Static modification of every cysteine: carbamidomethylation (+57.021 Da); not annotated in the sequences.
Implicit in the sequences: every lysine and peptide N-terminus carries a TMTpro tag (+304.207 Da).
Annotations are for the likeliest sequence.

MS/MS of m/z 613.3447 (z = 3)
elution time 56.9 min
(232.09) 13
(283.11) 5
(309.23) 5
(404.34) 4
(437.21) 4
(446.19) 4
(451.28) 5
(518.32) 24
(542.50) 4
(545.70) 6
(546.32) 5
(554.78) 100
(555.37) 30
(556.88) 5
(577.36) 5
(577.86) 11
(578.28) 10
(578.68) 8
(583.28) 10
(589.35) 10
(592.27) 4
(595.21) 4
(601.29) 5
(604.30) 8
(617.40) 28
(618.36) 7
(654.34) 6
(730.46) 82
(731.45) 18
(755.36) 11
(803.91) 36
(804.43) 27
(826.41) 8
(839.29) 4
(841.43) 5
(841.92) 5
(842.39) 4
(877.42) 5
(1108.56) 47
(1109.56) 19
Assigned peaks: y2+ 232.09, b3++ 309.23, b1+ 404.34, y4+ 446.19, b2+ 518.32, b8++ 542.50, y11++ 554.78, y5+ 583.28, a3+ 589.35, b3+ 617.40, b3+ 13C 618.36, y6+ 654.34, b4+ 730.46, b4+ 13C 731.45, y7+ 755.36, b13++ 803.91, y8+ 826.41, y11+ 1108.56, y11+ 13C 1109.56
Hits:
1. VNVIPGQATAHVDGR | 99%
PTMs: only the fixed ones
Theoretical neutral mass: 1837.0131 Da
Matched intensity: 73%
Bond coverage: 10 of 14
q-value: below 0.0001
Neutral mass: 1837.012 Da
Residues whose order the peaks leave open: P5-Q7, V12-D13, G14-R15

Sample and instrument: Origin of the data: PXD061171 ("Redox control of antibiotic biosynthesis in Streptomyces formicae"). In terms of species, the sample is from Streptomyces formicae. Recorded for this sample: material: whole-cell biomass; medium: SFM agar; time: 5 days growth. Proteolytic enzyme: trypsin. How were the spectra acquired? On Orbitrap Eclipse, using CID. MS2 resolution: low (0.5 m/z tolerance).